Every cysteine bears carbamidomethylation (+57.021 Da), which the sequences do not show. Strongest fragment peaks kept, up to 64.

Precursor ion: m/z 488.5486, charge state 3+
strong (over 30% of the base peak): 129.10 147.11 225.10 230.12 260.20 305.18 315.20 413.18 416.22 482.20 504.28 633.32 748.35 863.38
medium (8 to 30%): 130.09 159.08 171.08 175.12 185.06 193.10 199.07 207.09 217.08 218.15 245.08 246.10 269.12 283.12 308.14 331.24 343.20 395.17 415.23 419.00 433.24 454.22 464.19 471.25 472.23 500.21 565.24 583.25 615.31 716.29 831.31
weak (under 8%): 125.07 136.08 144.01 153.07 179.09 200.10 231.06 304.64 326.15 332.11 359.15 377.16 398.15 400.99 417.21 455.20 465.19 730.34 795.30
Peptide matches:
  HSTSSTDDEAQSAK, probability 0.99
Modified residues: none
Molecular formula: C56H90N18O28
Mass error: +4.6 ppm
Backbone bonds with an ion: 12 of 13
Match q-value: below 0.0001
Observed mass: 1462.624 Da
Peaks accounted for: y1-H2O (129.10), y1-NH3 (130.09), y1 (147.11), internal SA (159.08), internal TD-H2O (199.07), internal AQ (200.10), b2-H2O (207.09), internal TD (217.08), y2 (218.15), b2 (225.10), internal DD (231.06), internal DE (245.08), y3 (305.18), b3-H2O (308.14), b3 (326.15), internal TDD (332.11), b4-H2O (395.17), b4 (413.18), y4-H2O (415.23), y4-NH3 (416.22), y4 (433.24), b5-H2O (482.20), b5 (500.21), y5 (504.28), b6-H2O (583.25), y6-H2O (615.31), y6 (633.32), b7 (716.29), y7-H2O (730.34), y7 (748.35), b8 (831.31), y8 (863.38)

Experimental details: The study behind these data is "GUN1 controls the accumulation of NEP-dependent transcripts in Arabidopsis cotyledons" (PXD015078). Sample from Arabidopsis thaliana. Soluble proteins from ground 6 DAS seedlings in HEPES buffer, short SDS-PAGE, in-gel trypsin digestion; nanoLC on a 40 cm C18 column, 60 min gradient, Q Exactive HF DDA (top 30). Experimental condition: strain: Col-0; genotype: wild type; material: seedlings (cotyledons); treatment: lincomycin; time: 6 days after sowing; extract: soluble protein fraction. Digested with trypsin.